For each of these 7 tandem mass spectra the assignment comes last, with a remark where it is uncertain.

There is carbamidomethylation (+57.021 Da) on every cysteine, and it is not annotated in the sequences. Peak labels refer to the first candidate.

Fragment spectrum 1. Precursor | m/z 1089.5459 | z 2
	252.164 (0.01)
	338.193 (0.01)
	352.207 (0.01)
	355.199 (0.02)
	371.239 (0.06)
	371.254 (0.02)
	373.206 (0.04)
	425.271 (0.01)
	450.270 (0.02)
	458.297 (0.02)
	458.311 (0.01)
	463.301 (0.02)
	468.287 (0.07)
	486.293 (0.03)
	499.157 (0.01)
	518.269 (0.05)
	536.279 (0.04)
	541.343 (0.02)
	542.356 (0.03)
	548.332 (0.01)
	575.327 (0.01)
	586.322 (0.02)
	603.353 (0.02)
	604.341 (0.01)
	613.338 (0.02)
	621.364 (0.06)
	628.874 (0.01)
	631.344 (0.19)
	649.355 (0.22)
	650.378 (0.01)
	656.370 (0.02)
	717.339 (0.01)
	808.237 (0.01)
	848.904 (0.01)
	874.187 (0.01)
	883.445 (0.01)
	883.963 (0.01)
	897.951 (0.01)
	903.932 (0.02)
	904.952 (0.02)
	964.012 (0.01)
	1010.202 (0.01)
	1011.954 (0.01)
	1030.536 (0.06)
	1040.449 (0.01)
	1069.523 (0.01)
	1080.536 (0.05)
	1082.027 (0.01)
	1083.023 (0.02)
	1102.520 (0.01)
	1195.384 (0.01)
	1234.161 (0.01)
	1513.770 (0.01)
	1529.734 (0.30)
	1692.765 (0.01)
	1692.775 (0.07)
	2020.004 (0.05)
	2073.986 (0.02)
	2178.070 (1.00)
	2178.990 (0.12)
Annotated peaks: 355.199: b4-H2O, 371.239: y3, 373.206: b4, 458.297: a5, 468.287: b5-H2O, 486.293: b5, 541.343: y5, 621.364: a6, 631.344: b6-H2O, 649.355: b6, 656.370: y6, 1030.536: y9, 1080.536: p-H2O(2+), 1529.734: y14, 1692.775: y15, 2020.004: y18, 2178.070: p
Peptide: GTLTLYPCGNACTIDGLPVR, 0.90
Molecular formula: C93H152N26O30S2; Matched intensity: 74%; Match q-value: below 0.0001

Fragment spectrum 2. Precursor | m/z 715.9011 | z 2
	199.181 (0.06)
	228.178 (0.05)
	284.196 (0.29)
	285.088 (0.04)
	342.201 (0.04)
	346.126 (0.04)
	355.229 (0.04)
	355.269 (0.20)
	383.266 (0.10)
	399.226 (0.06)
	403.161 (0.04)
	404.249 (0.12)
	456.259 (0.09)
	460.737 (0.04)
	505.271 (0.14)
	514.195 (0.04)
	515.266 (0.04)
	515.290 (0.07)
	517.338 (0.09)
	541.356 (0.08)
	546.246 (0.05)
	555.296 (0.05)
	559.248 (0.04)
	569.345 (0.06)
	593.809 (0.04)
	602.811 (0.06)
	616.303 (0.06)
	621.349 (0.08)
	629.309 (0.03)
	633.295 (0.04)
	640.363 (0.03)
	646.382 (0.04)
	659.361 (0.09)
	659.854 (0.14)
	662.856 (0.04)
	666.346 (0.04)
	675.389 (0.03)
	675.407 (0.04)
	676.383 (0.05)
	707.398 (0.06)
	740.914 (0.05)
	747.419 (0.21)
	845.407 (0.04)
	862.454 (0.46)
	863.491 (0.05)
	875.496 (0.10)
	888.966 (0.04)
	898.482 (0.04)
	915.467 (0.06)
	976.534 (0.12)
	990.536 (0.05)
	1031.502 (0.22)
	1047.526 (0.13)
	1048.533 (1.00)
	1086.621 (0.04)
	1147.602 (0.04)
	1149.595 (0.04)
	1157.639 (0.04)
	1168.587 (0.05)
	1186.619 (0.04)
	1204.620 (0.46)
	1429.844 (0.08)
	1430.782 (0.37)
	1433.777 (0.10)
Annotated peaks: 199.181: a2, 284.196: b3, 346.126: internal-DTE, 355.269: a4, 383.266: b4, 403.161: internal-WDT, 404.249: y4, 456.259: internal-LGVW, 517.338: y5, 569.345: b5, 593.809: y11-H2O(2+), 602.811: y11(2+), 646.382: y6, 659.361: y12(2+), 707.398: p-NH3(2+), 747.419: y7, 862.454: y8, 1031.502: y9-NH3, 1048.533: y9, 1147.602: y10, 1186.619: y11-H2O, 1204.620: y11, 1430.782: p
Peptide: ILGVWDTEISLGK, 0.99
Molecular formula: C66H107N15O20; Matched intensity: 64%; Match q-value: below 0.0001

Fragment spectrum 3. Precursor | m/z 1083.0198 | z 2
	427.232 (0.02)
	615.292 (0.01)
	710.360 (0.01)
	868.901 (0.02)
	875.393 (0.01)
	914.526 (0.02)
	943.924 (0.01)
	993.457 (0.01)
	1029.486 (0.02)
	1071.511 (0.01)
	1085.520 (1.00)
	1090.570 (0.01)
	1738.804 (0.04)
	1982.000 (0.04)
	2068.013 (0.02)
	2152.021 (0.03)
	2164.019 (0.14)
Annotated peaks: 427.232: b6, 1090.570: b15, 1738.804: y19
Peptide: AAAAAAPAGGPAAAAPSGENEAESR, 0.60

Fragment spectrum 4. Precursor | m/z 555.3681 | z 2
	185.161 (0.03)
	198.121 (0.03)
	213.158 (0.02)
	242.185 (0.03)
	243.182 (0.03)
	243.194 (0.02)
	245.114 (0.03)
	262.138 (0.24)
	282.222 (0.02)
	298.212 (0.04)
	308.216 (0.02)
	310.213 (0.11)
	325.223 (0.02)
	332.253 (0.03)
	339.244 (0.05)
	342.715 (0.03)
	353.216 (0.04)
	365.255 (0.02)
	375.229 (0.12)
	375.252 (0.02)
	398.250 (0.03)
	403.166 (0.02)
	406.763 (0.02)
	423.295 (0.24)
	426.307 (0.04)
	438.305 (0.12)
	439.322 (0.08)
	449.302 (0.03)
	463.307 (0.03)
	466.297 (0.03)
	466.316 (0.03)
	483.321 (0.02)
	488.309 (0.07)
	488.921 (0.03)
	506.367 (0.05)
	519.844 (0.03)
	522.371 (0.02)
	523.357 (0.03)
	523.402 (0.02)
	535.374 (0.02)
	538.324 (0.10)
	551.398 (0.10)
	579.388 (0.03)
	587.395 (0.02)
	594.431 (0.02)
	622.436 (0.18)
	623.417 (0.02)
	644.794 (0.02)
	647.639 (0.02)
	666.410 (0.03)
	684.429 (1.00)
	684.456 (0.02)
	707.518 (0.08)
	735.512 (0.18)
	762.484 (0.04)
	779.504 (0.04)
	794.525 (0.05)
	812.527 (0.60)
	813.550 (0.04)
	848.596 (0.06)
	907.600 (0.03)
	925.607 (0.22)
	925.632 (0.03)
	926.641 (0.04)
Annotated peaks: 213.158: internal-VI, 242.185: internal-IK, 245.114: y2-NH3, 262.138: y2, 298.212: b3, 310.213: internal-PVI, 325.223: internal-KPV, 342.715: y6(2+), 375.229: y3, 398.250: y7-NH3(2+), 406.763: y7(2+), 423.295: internal-PVII, 426.307: b4, 438.305: internal-IKPV, 463.307: y8(2+), 488.309: y4, 519.844: y9(2+), 523.357: b5, 538.324: internal-PVIID, 594.431: a6, 622.436: b6, 666.410: y6-H2O, 684.429: y6, 707.518: a7, 735.512: b7, 794.525: y7-H2O, 812.527: y7, 848.596: b8, 907.600: y8-H2O, 925.607: y8
Peptide: AIIKPVIIDK, 0.99
Molecular formula: C53H96N12O13; Matched intensity: 78%; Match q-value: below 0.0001

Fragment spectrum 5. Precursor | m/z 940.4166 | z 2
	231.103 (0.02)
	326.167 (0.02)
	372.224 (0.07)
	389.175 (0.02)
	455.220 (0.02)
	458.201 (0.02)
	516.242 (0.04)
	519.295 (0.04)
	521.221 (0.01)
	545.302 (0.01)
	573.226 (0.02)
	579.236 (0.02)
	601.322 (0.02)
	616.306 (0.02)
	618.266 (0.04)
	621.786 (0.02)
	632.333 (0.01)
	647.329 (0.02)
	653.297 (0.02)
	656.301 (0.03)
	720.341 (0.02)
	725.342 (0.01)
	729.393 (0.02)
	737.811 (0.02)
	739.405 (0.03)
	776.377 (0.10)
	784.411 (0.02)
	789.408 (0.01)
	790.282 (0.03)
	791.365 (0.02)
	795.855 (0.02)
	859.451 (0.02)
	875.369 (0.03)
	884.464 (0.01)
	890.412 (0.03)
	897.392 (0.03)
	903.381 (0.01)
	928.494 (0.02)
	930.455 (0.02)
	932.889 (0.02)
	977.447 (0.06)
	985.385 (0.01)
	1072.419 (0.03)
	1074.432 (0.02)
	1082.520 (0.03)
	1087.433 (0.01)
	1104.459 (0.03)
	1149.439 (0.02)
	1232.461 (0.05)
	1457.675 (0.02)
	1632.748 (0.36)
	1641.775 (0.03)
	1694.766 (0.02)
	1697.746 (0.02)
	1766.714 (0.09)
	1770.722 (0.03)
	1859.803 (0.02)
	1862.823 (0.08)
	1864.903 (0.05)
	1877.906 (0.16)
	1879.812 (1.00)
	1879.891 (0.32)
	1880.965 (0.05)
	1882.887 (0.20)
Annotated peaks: 372.224: y4, 458.201: b4, 519.295: y5, 573.226: b5, 776.377: y7, 790.282: b7, 875.369: a8, 890.412: y8, 903.381: b8, 977.447: y9, 1087.433: b10-NH3, 1104.459: b10, 1632.748: y15, 1879.812: p
Peptide: SCPIDGCLSNPCFPGAK, 0.99
Molecular formula: C78H122N22O26S3; Matched intensity: 49%; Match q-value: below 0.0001

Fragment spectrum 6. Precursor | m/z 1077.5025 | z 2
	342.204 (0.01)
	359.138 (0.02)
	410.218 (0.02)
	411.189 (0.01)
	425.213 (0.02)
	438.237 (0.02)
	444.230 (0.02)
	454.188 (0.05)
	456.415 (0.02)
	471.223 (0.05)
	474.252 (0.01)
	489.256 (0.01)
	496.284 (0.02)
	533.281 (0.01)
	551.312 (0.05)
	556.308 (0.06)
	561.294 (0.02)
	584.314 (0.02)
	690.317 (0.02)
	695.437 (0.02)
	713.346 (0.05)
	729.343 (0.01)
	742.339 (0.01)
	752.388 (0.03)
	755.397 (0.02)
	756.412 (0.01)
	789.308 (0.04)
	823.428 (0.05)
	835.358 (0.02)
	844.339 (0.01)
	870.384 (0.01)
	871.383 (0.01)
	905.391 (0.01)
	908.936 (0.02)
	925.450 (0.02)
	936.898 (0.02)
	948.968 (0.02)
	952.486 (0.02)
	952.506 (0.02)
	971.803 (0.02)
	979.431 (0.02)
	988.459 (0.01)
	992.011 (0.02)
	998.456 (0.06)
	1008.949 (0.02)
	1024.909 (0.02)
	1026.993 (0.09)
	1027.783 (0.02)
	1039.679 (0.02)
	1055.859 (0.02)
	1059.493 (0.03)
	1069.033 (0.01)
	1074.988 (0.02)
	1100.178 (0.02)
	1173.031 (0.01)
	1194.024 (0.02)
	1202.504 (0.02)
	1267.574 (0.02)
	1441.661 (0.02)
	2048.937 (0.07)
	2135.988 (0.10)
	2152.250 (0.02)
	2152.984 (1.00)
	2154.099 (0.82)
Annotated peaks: 438.237: y3, 454.188: b5-NH3, 471.223: b5, 551.312: y4, 556.308: a6, 584.314: b6, 713.346: b7, 752.388: y6, 823.428: y7, 870.384: b9-NH3, 871.383: b9-NH3 13C, 952.486: y8, 998.456: b10-H2O, 1202.504: b12, 1267.574: y11, 1441.661: y13
Peptide: AGNDLIESSEGEEASNLQYK, 0.90
Molecular formula: C89H140N24O38; Matched intensity: 16%; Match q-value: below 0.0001

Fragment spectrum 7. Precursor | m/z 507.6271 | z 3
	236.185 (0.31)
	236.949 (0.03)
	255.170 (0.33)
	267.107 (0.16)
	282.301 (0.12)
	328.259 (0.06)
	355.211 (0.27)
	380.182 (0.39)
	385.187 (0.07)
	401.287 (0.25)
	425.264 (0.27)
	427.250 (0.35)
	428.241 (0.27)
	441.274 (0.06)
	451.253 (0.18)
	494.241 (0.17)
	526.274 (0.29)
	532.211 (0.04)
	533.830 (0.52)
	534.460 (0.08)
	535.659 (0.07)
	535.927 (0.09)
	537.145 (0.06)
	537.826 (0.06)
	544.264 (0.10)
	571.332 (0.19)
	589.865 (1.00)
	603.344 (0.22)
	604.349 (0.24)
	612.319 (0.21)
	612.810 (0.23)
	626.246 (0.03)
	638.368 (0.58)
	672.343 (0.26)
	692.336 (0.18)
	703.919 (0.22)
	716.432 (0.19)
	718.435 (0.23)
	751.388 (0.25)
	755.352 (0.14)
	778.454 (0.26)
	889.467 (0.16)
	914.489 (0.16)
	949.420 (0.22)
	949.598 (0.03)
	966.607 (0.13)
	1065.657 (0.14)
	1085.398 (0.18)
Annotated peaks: 401.287: y3, 427.250: y7(2+), 441.274: internal-DLLV, 451.253: b8-NH3(2+), 589.865: y10(2+), 603.344: y5, 703.919: y12(2+), 716.432: y6, 1065.657: y9
Peptide: NDLLVLHLSDLIR, 0.99
Molecular formula: C68H117N19O20; Matched intensity: 26%; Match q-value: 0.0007

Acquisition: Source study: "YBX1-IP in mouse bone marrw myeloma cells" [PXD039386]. Biological source: Mus musculus. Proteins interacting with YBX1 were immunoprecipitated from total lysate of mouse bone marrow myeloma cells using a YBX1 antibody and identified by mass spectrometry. Recorded for this sample: material: bone marrow myeloma cells; treatment: immunoprecipitation with anti-YBX1 antibody; extract: YBX1 immunoprecipitate, in-gel trypsin digest. Proteolysis was carried out with trypsin. Fragmentation by CID; spectra measured on Q Exactive HF.